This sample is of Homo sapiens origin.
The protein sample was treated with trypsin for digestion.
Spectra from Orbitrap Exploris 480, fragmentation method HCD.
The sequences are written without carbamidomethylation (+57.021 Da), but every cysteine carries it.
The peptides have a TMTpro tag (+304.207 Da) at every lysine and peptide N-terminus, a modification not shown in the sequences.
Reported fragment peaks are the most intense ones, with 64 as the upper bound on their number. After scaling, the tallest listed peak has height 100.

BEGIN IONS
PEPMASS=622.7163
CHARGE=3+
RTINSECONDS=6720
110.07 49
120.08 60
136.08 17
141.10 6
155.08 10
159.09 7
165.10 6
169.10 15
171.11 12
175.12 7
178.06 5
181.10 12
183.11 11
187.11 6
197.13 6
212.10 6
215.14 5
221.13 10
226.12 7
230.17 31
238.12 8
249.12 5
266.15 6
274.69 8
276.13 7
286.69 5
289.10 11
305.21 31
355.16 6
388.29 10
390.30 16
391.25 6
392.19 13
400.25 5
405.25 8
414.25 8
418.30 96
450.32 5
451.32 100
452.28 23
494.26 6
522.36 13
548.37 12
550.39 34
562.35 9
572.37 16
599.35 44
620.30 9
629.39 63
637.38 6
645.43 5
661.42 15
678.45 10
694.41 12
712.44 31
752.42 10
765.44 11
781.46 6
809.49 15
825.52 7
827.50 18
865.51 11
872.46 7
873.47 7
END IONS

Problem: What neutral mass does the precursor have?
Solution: 1865.127 Da, found by subtracting 1.00728 from the m/z and multiplying the difference by 3.

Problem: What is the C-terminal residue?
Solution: K = lysine.

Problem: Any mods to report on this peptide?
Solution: Modifications to report: none.

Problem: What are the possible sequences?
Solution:
1. LPGGPTLTFQVK (99%)

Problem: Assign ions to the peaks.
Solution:
m/z 451.32: y1
m/z 418.30: b1
m/z 629.39: b4
m/z 120.08: F immonium
m/z 550.39: y2
m/z 305.21: tag ion
m/z 827.50: b6
m/z 390.30: a1
m/z 572.37: b3
m/z 809.49: b6-H2O
m/z 661.42: y3-NH3
m/z 221.13: TF-CO internal
m/z 678.45: y3
m/z 155.08: PG internal
m/z 825.52: y4
m/z 276.13: FQ internal
m/z 212.10: PGG internal
m/z 197.13: TL-H2O internal
m/z 215.14: TL internal
m/z 249.12: TF internal

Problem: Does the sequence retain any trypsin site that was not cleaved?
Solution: There are none.